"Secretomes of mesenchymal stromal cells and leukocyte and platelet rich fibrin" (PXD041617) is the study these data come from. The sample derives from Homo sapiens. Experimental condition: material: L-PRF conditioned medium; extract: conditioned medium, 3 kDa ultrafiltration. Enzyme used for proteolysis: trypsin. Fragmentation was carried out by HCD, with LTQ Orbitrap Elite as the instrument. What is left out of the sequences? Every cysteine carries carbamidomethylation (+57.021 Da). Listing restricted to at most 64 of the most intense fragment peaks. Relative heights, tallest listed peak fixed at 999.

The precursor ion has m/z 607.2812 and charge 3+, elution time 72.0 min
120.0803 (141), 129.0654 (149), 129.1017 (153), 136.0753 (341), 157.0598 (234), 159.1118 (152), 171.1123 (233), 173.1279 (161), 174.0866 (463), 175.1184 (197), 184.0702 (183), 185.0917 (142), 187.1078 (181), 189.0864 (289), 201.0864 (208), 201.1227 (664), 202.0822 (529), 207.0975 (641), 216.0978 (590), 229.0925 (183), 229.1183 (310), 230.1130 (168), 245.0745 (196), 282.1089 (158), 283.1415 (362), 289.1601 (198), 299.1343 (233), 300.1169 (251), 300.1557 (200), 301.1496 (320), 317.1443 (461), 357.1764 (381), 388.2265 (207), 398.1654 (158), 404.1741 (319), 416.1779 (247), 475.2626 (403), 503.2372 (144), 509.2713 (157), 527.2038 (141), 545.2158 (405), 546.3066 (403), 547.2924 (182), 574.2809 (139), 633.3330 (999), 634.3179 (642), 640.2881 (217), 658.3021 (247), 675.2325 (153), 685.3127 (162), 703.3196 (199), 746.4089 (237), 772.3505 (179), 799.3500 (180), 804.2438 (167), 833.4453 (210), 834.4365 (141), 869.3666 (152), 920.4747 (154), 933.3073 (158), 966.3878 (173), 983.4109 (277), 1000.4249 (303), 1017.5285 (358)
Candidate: NSVDELNNNVEAVSQTS, probability 0.99
Error: -0.8 ppm | Intensity explained: 40% | Bond coverage: 8 of 16 | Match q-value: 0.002 | Taxon: Homo sapiens | Neutral mass: 1818.822 Da | Stretches of unproven order: N1-S2, V10-Q15, T16-S17
Peak assignments:
120.0803 141 none
129.0654 149 none
129.1017 153 none
136.0753 341 none
157.0598 234 none
159.1118 152 none
171.1123 233 none
173.1279 161 none
174.0866 463 a(2)
175.1184 197 none
184.0702 183 b(2)-H2O
185.0917 142 none
187.1078 181 none
189.0864 289 y(2)-H2O
201.0864 208 none
201.1227 664 none
202.0822 529 b(2)
207.0975 641 y(2)
216.0978 590 none
229.0925 183 none
229.1183 310 none
230.1130 168 none
245.0745 196 none
282.1089 158 none
283.1415 362 b(3)-H2O
289.1601 198 none
299.1343 233 none
300.1169 251 none
300.1557 200 int. VEA
301.1496 320 b(3)
317.1443 461 y(3)-H2O
357.1764 381 int. ELN
388.2265 207 none
398.1654 158 b(4)-H2O
404.1741 319 y(4)-H2O
416.1779 247 b(4)
475.2626 403 none
503.2372 144 y(5)-H2O
509.2713 157 none
527.2038 141 b(5)-H2O
545.2158 405 b(5)
546.3066 403 none
547.2924 182 none
574.2809 139 y(6)-H2O
633.3330 999 none
634.3179 642 none
640.2881 217 b(6)-H2O
658.3021 247 b(6)
675.2325 153 none
685.3127 162 none
703.3196 199 y(7)-H2O
746.4089 237 none
772.3505 179 b(7)
799.3500 180 none
804.2438 167 none
833.4453 210 none
834.4365 141 none
869.3666 152 b(8)-NH3
920.4747 154 none
933.3073 158 none
966.3878 173 none
983.4109 277 b(9)-NH3
1000.4249 303 b(9)
1017.5285 358 none